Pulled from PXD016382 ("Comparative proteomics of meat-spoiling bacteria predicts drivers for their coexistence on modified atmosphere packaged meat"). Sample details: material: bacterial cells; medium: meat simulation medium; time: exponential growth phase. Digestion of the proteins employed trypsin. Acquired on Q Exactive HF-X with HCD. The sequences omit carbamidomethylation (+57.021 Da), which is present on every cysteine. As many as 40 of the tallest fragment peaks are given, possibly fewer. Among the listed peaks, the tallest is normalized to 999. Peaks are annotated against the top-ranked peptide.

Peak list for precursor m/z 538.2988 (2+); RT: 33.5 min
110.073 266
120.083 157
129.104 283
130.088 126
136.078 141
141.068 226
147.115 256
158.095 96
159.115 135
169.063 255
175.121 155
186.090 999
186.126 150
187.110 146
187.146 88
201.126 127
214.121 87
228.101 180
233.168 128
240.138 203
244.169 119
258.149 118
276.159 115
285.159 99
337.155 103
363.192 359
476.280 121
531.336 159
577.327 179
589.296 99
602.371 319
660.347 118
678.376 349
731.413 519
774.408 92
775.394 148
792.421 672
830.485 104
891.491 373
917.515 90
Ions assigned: 175.12: y1, 531.34: y5, 602.37: y6, 731.41: y7, 830.49: y8, 917.52: y9, 158.10: y1-NH3, 141.07: b2-H2O, 228.10: b3-H2O
Possible peptides:
1. ASSVEATAAIR | secure
Mods: none | Elemental formula: C44H78N14O17 | Mass error: +15.0 ppm | Matched intensity: 22% | Bonds covered: 6 of 10 | Observed mass: 1074.583 Da